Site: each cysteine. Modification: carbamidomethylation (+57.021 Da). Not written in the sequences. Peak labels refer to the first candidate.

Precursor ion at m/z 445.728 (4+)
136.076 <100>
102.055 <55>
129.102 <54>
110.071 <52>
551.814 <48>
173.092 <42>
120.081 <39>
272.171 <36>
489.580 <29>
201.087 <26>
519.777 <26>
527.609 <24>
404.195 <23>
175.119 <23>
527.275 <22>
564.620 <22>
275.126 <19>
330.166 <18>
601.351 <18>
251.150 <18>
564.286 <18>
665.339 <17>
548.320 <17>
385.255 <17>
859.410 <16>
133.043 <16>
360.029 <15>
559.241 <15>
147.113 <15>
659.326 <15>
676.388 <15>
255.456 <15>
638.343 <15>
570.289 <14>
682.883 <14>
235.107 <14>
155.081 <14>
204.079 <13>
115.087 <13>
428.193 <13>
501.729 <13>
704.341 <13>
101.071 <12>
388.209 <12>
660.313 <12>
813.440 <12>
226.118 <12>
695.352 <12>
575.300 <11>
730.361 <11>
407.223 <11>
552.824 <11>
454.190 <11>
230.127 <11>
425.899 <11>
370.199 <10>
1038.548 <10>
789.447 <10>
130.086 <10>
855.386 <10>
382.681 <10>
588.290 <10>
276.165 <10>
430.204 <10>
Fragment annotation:
imm(Q) 101.071
imm(E) 102.055
imm(H) 110.071
imm(Y) 136.076
a2 173.092
y1 175.119
b2 201.087
b4²⁺ 226.118
y3 385.255
y6²⁺ 407.223
y11³⁺ 489.580
y8²⁺ 519.777
y12³⁺ 527.275
y12³⁺ 13C 527.609
y4 548.320
y13³⁺ 570.289
y10²⁺ 665.339
y6 813.440
y8 1038.548
What it could be:
#1 AELHYQPQHQYPLR | 98%
PTMs: none | Elemental formula: C81H118N24O22 | Explained intensity: 42% | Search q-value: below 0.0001
Likely co-fragmented peptide: HHLAEAAEYVGQKTKEVGQK/5 at m/z 445.44, with y1 147.113, b2 275.126, b3 388.209, b5 588.290, b6 659.326, b7 730.361, y7 789.447, b8 859.410

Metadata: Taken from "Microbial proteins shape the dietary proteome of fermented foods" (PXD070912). Sample details: material: tempeh; extract: SDS lysate, S-Trap tryptic peptides. Peptides were produced with trypsin as the protease. Instrument = Orbitrap Exploris 480; fragmentation = HCD.